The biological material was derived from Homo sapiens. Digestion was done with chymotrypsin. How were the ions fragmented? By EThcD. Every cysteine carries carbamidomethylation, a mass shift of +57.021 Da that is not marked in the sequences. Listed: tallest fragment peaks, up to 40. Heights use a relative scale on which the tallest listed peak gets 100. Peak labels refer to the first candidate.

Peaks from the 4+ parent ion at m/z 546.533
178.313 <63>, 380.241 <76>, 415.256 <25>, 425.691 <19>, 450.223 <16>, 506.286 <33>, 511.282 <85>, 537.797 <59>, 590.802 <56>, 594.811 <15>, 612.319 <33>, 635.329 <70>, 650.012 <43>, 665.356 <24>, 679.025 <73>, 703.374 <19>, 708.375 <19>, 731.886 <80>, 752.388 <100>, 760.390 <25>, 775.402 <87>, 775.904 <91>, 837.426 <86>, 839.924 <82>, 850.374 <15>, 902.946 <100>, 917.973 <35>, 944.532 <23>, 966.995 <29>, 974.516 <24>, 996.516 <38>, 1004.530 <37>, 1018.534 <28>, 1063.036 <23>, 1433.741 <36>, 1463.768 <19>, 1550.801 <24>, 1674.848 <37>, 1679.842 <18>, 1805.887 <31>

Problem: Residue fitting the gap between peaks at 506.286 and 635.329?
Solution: A residue mass of 129.043, that of glutamate (E), matches the observed gap of 129.043.

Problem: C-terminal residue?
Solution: That is phenylalanine (F).

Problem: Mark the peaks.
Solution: {"c3": 380.241, "z4": 506.286, "c4": 511.282, "c11²⁺": 590.802, "z11²⁺": 594.811, "c17³⁺": 612.319, "z5": 635.329, "c18³⁺": 650.012, "c6": 665.356, "c19³⁺": 679.025, "c13²⁺": 703.374, "c14²⁺": 731.886, "c7": 752.388, "z14²⁺": 760.390, "c15²⁺": 775.402, "c15²⁺ isotope": 775.904, "z16²⁺": 837.426, "c16²⁺": 839.924, "z17²⁺": 902.946, "c17²⁺": 917.973, "z18²⁺": 966.995, "c18²⁺": 974.516, "c9": 996.516, "z9": 1004.530, "z13+H": 1433.741, "z16+H": 1674.848, "z17+H": 1805.887}

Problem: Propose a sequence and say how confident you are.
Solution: HPKMGPSFPSPKPGSERLSF
Assignment confidence: firm, 99%

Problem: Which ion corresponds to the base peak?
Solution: Ion: z17²⁺. m/z: 902.946. Corresponds to the last 17 residues (MGPSFPSPKPGSERLSF), charge 2+.

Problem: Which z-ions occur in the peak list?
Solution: z4, z5, z9, z11, z14, z16, z17 and z18.

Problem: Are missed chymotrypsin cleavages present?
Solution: Uncut after L18; total 1.

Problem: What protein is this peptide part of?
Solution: Nectin-2 (NECTIN2, Q92692), residues 86 to 105.